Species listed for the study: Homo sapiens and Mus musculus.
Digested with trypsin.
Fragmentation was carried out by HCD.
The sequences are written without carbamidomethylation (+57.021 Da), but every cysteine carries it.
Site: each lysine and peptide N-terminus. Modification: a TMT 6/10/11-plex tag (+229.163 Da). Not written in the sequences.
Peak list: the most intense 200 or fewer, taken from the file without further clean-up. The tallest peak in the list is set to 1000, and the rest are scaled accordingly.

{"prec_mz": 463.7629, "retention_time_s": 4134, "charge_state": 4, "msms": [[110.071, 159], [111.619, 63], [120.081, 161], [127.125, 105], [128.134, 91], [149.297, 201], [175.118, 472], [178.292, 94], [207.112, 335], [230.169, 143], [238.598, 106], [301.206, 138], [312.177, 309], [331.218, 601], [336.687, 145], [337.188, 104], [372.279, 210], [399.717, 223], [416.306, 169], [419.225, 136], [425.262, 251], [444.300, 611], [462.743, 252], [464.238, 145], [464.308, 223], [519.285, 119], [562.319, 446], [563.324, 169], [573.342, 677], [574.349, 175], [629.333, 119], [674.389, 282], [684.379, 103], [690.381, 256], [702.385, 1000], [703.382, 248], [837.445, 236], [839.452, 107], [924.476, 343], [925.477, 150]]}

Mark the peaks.
175.118 y(1) | 312.177 y(2) | 425.262 y(3) | 562.319 y(4) | 690.381 y(5) | 837.445 y(6) | 419.225 y(6)^2 | 924.476 y(7) | 519.285 y(8)^2 | 331.218 b(1) | 444.300 b(2) | 573.342 b(3) | 702.385 b(4) | 839.452 b(12)^2 | 684.379 b(4)-H2O | 416.306 a(2) | 674.389 a(4) | 110.071 imm. H | 120.081 imm. F | 230.169 cleaved tag | 127.125 reporter ion | 128.134 reporter ion | 563.324 y(4) 13C | 574.349 b(3) 13C | 703.382 b(4) 13C | 925.477 y(7) 13C

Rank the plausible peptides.
TIEEIISFQHLHR - 0.99

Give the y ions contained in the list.
y1, y2, y3, y4, y5, y6, y7 and y8.